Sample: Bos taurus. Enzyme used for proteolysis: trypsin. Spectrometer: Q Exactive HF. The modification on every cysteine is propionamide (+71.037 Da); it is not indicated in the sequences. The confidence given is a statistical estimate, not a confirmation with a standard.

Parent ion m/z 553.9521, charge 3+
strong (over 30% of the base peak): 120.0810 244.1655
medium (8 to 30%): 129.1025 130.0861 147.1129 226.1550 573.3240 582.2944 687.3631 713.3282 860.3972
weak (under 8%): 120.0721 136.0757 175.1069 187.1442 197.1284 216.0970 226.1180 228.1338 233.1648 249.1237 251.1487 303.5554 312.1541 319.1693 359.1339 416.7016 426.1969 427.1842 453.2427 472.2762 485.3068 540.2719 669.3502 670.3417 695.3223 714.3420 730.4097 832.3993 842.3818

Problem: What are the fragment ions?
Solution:
y1 +K 147.1129
y2 +P 244.1655
y4 +LD 472.2762
y5 +T 573.3240
y6 +N 687.3631
b4 453.2427
b6 +EM 713.3282
b7 +F 860.3972
y1-H2O 129.1025
y1-NH3 130.0861
y2-H2O 226.1550
y6-H2O 669.3502
y6-NH3 670.3417
b6-H2O 695.3223
b7-H2O 842.3818
a2 175.1069
a7 832.3993
int NT 216.0970
int LN 228.1338
int IH 251.1487
imm(F) 120.0810

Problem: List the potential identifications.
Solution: TTIHEMFLNTLDPK (confident)

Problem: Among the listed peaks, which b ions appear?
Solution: b4, b6 and b7.